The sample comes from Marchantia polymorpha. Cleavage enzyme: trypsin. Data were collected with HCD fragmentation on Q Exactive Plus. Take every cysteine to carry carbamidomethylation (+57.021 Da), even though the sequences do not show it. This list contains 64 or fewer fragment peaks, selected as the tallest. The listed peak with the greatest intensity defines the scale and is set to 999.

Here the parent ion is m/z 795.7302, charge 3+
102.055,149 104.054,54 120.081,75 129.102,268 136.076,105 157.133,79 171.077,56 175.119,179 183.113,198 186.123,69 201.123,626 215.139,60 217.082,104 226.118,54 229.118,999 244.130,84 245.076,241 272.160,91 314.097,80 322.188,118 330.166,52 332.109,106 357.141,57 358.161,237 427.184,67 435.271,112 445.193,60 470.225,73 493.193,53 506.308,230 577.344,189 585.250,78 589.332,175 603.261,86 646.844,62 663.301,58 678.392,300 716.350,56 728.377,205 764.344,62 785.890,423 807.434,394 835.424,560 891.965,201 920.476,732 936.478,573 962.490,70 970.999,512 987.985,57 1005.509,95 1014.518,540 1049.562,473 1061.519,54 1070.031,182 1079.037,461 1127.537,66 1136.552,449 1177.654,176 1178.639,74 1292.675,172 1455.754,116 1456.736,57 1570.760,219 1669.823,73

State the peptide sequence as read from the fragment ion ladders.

From precursor m/z 795.7302 and charge 3+, the neutral mass comes to 2384.169 Da.

Beginning at water plus a proton (19.018), read the y ions from the C-terminus:
y1 175.119: +156.101 = R
y2 322.188: +147.069 = F
y3 435.271: +113.083 = L/I
y4 506.308: +71.037 = A
y5 577.344: +71.036 = A
y6 678.392: +101.048 = T
y7 807.434: +129.042 = E
y8 936.478: +129.044 = E
y9 1049.562: +113.084 = L/I
y10 1177.654: +128.092 = K
y11 1292.675: +115.021 = D
y12 1455.754: +163.079 = Y
Whole peptide (MH+) minus the last y ion: 929.42 = an unread stretch

b series, read from the N-terminus, beginning at a proton (1.007):
b2 229.118: +228.111 = a gap (could be D + L/I, or E + V, or M + P, in either order)
b3 358.161: +129.043 = E
b4 445.193: +87.032 = S
b6 603.261: +158.068 = a gap (could be A + S, or G + T, in either order)
b7 716.350: +113.089 = L/I

Joining the ladders at b 716.350 and y 1455.754: 214.08 = a gap (could be D + V, in either order)

Reading, N- to C-terminus: <228.111>ES<158.068>L<214.08>YDKLEETAALFR (unresolved stretches are given as masses). L = Leu or Ile.

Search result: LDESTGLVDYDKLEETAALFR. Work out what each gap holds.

- LD: calculated 228.111, observed 228.111
- TG: calculated 158.069, observed 158.068
- VD: calculated 214.095, observed 214.08
Total: 2384.175 Da calculated, 2384.169 Da from the precursor.

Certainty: 99%
Peak assignments: imm(E) = 102.055; imm(F) = 120.081; imm(Y) = 136.076; y1 = 175.119; a2 = 201.123; int ES = 217.082; b2 = 229.118; int DK = 244.130; int DE = 245.076; int TGL = 272.160; int DES-18 = 314.097; y2 = 322.188; a3 = 330.166; int DES = 332.109; b3 = 358.161; b4-18 = 427.184; y3 = 435.271; b4 = 445.193; int VDYD = 493.193; y4 = 506.308; y5 = 577.344; b6-18 = 585.250; y10(2+) = 589.332; b6 = 603.261; y11(2+) = 646.844; y6 = 678.392; b7 = 716.350; y12(2+) = 728.377; y13(2+) = 785.890; y7 = 807.434; y14(2+) = 835.424; y15(2+) = 891.965; y16(2+) = 920.476; y8 = 936.478; y17-17(2+) = 962.490; y17(2+) = 970.999; y18-18(2+) = 1005.509; y18(2+) = 1014.518; y9 = 1049.562; y19-18(2+) = 1070.031; y19(2+) = 1079.037; y20-18(2+) = 1127.537; y20(2+) = 1136.552; y10 = 1177.654; y11 = 1292.675; y12 = 1455.754; y13 = 1570.760